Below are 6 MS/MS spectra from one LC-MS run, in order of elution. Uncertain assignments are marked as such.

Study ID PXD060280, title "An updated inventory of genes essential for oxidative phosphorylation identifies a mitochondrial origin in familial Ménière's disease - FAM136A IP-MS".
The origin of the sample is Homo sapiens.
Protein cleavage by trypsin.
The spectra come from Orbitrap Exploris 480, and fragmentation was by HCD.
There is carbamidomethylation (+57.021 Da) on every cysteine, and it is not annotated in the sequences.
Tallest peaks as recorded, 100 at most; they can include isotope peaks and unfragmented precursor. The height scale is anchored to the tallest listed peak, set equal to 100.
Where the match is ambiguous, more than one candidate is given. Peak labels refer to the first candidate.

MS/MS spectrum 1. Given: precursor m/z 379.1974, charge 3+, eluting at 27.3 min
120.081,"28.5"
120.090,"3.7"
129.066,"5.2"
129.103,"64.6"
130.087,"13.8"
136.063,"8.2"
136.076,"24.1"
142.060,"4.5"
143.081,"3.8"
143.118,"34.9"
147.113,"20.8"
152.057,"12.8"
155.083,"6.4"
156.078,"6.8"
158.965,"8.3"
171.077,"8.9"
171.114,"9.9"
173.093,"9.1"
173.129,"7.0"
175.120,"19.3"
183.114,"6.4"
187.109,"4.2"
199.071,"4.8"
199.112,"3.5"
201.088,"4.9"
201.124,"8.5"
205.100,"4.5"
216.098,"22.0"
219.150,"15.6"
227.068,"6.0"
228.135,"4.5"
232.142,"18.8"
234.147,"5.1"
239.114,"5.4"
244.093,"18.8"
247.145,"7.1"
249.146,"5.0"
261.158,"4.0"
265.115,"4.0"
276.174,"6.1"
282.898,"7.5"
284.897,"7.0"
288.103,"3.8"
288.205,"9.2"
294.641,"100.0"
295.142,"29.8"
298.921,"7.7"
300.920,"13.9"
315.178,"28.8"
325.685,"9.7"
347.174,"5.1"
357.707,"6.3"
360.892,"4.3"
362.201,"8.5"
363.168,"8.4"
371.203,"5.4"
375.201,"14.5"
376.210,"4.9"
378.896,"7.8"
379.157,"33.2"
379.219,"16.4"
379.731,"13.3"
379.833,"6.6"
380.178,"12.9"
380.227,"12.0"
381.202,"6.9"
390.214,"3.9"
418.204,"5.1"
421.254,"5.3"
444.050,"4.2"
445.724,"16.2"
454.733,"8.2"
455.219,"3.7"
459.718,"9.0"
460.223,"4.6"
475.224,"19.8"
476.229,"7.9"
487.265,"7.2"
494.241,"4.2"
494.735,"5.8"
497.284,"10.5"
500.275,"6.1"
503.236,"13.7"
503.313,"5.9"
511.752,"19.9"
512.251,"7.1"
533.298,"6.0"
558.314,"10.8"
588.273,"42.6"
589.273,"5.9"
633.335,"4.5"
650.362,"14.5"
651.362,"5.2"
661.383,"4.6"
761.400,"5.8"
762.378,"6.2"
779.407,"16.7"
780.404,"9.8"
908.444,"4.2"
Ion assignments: 147.113 [y1], 261.158 [y2], 375.201 [y3], 650.362 [y5], 325.685 [y5²⁺], 779.407 [y6], 390.214 [y6²⁺], 908.444 [y7], 454.733 [y7²⁺], 511.752 [y8²⁺], 228.135 [b2], 381.202 [b6²⁺], 129.103 [y1-H2O], 130.087 [y1-NH3], 633.335 [y5-NH3], 761.400 [y6-H2O], 762.378 [y6-NH3], 445.724 [y7-H2O²⁺], 503.236 [y8-NH3²⁺], 120.081 [imm. F], 512.251 [y8²⁺ M+1], 651.362 [y5 M+1], 780.404 [y6 M+1]
Interpretation: INEEFKNNK
Estimated probability: 0.95
Chemical formula: C49H78N14O17 | Protein's organism: Homo sapiens

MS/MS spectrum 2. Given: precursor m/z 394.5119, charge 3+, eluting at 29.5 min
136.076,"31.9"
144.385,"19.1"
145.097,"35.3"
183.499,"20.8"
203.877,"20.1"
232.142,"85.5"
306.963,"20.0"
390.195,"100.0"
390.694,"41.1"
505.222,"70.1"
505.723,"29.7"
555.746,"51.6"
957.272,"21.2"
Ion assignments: 232.142 [y2], 390.195 [y6²⁺], 505.222 [y8²⁺], 555.746 [y9²⁺], 145.097 [a2], 390.694 [y6²⁺ M+1], 505.723 [y8²⁺ M+1]
Interpretation: ATDDFREDGR
Estimated probability: 0.90
Chemical formula: C47H72N16O20 | Protein's organism: Homo sapiens

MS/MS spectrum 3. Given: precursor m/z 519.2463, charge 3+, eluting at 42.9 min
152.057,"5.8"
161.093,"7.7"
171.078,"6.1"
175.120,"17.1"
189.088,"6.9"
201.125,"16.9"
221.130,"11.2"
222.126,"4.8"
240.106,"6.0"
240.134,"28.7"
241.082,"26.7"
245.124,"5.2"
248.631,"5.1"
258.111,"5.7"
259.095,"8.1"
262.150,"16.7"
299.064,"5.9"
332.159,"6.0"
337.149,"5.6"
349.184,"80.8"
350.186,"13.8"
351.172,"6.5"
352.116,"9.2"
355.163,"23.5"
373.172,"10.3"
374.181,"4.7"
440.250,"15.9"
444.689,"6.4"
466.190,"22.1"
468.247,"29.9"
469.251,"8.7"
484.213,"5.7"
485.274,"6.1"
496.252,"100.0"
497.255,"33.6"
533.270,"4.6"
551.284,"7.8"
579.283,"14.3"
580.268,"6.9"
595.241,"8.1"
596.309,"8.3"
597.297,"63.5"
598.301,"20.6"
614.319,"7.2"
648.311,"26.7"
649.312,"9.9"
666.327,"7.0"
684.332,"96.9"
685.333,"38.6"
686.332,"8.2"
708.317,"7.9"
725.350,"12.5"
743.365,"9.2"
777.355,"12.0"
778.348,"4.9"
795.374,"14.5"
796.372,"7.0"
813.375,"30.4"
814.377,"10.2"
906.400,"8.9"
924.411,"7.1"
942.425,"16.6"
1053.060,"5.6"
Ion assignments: 175.120 [y1], 262.150 [y2], 349.184 [y3], 496.252 [y4], 248.631 [y4²⁺], 597.297 [y5], 684.332 [y6], 813.375 [y7], 942.425 [y8], 373.172 [b3], 614.319 [b5], 743.365 [b6], 245.124 [y2-NH3], 332.159 [y3-NH3], 579.283 [y5-H2O], 580.268 [y5-NH3], 666.327 [y6-H2O], 795.374 [y7-H2O], 924.411 [y8-H2O], 240.134 [b2-H2O], 355.163 [b3-H2O], 468.247 [b4-H2O], 596.309 [b5-H2O], 725.350 [b6-H2O], 161.093 [internal-ST-CO], 171.078 [internal-ST-H2O], 189.088 [internal-ST], 241.082 [internal-EE-H2O], 258.111 [internal-QE], 259.095 [internal-EE], 485.274 [internal-KDIQ], 350.186 [y3 M+1], 469.251 [b4-H2O M+1], 497.255 [y4 M+1], 598.301 [y5 M+1], 685.333 [y6 M+1], 686.332 [y6 M+2], 796.372 [y7-H2O M+1], 814.377 [y7 M+1]
Interpretation: EKDIQEESTFSSR
Estimated probability: 0.99
Chemical formula: C64H102N18O27 | Protein's organism: Homo sapiens

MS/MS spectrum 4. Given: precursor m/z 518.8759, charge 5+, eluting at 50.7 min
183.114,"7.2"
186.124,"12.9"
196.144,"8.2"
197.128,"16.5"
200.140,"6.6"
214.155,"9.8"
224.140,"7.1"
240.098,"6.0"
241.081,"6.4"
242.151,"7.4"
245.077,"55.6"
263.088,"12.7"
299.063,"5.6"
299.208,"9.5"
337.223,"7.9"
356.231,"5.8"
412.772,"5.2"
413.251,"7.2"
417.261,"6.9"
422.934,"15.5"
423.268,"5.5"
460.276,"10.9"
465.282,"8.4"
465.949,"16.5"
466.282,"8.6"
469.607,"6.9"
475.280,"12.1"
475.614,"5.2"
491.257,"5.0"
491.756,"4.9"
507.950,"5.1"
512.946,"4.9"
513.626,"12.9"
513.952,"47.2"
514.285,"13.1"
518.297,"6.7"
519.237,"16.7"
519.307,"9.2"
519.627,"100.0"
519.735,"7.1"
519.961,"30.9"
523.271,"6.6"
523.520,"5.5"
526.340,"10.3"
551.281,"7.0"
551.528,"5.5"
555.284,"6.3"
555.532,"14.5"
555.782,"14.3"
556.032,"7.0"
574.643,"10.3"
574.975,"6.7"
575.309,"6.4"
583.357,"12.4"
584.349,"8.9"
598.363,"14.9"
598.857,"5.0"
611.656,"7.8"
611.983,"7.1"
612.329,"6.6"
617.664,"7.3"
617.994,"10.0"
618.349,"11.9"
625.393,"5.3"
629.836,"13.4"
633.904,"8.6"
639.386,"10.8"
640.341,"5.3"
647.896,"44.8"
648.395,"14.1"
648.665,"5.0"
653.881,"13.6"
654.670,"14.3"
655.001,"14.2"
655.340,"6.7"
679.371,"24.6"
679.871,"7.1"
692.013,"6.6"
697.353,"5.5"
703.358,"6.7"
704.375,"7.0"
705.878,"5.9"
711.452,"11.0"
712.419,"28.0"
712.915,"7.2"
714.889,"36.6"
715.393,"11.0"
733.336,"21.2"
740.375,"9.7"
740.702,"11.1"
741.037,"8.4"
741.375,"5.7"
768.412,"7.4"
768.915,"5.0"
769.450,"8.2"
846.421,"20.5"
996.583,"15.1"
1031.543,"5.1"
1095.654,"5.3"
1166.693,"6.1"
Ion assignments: 640.341 [y10²⁺], 704.375 [y11²⁺], 768.412 [y12²⁺], 574.643 [y14³⁺], 617.664 [y15³⁺], 703.358 [y17³⁺], 242.151 [b2], 612.329 [b5], 224.140 [b2-H2O], 337.223 [b3-H2O], 465.282 [b4-H2O], 214.155 [a2], 574.975 [y14³⁺ M+1], 575.309 [y14³⁺ M+2], 617.994 [y15³⁺ M+1], 768.915 [y12²⁺ M+1]
Interpretation: QLLQEQESVKQAHLRNEHFQK
Estimated probability: 0.90
Chemical formula: C112H180N36O35 | Protein's organism: Homo sapiens

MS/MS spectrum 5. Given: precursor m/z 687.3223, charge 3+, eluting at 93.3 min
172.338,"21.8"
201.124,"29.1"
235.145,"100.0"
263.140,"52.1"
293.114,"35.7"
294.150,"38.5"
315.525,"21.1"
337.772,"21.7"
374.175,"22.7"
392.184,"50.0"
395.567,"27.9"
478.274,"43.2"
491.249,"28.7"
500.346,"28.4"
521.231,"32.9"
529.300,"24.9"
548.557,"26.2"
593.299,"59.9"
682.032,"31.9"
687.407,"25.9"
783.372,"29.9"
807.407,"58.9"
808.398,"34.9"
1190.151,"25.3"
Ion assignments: 294.150 [y2], 478.274 [y4], 593.299 [y5], 807.407 [y7], 263.140 [b2], 392.184 [b3], 491.249 [b4], 783.372 [b6], 529.300 [y5-CH4SO], 374.175 [b3-H2O], 235.145 [a2], 293.114 [internal-YE]
Interpretation: YVEVYEINNEDVDALM[Oxidation]K
Estimated probability: 0.90
Chemical formula: C90H138N20O33S | Protein's organism: Homo sapiens

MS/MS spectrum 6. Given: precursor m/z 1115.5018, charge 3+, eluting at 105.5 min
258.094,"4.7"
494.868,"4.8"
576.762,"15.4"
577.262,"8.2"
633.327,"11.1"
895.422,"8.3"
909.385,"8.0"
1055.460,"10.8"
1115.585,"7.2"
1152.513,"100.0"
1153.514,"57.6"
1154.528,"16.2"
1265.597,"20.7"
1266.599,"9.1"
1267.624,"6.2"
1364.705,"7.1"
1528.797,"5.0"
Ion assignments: 633.327 [y6], 895.422 [y8], 1055.460 [y9], 1152.513 [y10], 576.762 [y10²⁺], 1265.597 [y11], 909.385 [b16²⁺], 577.262 [y10²⁺ M+1], 1153.514 [y10 M+1], 1266.599 [y11 M+1]
Interpretation: GM[Oxidation]QELGVHPDQETYTDYVIPCFDSVNSAR
Estimated probability: 0.60
Competing matches: something else (prob. 0.40)